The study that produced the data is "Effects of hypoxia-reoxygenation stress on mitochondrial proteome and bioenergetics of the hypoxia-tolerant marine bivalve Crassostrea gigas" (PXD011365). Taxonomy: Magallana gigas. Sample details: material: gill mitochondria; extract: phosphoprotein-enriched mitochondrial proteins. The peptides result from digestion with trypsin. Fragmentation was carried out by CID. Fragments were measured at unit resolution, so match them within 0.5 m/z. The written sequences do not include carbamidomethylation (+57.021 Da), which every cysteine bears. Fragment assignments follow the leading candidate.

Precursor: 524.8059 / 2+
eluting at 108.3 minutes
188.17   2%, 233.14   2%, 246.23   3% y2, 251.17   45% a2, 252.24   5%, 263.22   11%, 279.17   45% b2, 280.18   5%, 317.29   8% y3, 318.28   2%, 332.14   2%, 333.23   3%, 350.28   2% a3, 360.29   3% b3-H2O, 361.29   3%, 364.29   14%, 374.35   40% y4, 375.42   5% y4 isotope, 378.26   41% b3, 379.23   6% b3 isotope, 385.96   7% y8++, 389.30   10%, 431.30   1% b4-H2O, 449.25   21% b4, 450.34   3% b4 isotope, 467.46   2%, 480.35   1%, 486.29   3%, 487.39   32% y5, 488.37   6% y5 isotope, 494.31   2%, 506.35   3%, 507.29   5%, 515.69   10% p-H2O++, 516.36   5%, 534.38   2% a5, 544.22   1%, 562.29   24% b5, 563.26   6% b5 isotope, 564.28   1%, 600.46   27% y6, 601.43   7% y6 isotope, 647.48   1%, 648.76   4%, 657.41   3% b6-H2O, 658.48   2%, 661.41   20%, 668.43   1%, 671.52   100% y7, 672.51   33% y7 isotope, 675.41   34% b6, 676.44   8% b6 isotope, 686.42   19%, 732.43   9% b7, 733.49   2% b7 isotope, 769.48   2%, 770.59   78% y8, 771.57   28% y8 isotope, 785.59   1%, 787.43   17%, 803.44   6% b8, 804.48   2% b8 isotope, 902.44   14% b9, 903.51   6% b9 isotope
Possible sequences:
1. DYVALLGAVK, firm, 99%
Modifications: none
Calculated mass: 1047.5964 Da
Matched intensity: 82%
Cleavages seen: 8 of 9
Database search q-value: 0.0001